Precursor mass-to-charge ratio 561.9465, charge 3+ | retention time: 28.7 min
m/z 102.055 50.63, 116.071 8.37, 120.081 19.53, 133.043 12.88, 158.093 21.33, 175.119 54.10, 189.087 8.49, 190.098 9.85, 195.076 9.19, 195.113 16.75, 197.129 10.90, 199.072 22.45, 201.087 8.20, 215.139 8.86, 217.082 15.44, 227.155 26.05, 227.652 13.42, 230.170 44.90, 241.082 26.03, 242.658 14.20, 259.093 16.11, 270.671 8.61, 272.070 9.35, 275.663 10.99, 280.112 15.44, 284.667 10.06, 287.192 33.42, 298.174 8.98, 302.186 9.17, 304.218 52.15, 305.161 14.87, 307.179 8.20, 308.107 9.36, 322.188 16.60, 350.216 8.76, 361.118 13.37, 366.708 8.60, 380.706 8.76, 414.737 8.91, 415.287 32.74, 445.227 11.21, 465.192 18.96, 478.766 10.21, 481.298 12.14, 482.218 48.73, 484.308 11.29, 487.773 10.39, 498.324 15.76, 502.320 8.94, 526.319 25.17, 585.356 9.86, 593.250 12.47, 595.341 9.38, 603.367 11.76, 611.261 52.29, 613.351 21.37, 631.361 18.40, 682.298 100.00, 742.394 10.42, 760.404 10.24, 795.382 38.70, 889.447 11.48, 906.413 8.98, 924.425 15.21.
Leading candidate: GK(tmt)SEEELAEC(cam)FR (confidence 99%)
Formula: C68[13C]4H115N18[15N]O25S; Theoretical neutral mass: 1682.8137 Da; Precursor error: +2.4 ppm; Cleavages seen: 10 of 11; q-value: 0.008; Protein: Troponin C, skeletal muscle (Tnnc2, P20801); Precursor neutral mass: 1682.818 Da; Order not fixed by the main ion series: G1-K2
Assigned peaks: 102.055 Imm-E, 120.081 Imm-F, 133.043 Imm-C(cam), 158.093 y1-NH3, 175.119 y1, 189.087 int. SE-CO, 199.072 int. SE-H2O, 201.087 int. AE, 217.082 int. SE, 230.170 tag ion, 241.082 int. EE-H2O, 242.658 b3-H2O²⁺, 259.093 int. EE, 280.112 int. C(cam)F-CO, 305.161 y2-NH3, 307.179 b4-H2O²⁺, 308.107 int. C(cam)F, 322.188 y2, 361.118 int. AEC(cam), 380.706 b5²⁺, 415.287 b2, 445.227 b6²⁺, 465.192 y3-NH3, 482.218 y3, 484.308 b3-H2O, 502.320 b3, 593.250 y4-H2O, 603.367 a4, 611.261 y4, 613.351 b4-H2O, 631.361 b4, 682.298 y5, 742.394 b5-H2O, 760.404 b5, 795.382 y6, 889.447 b6, 906.413 y7-H2O, 924.425 y7

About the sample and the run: Origin (species): Mus musculus. Conditions of this sample: strain: C57BL/6 background; material: tibialis anterior muscle; health: mixed: healthy and Duchenne muscular dystrophy models; time: 80 weeks of age; multiplexed genotypes: wild type, mdx, mdx52 (3 mice each); fraction: IEF fraction 47. Digestion protease: trypsin. The peptide ions were fragmented by HCD; the mass spectrometer was Q Exactive.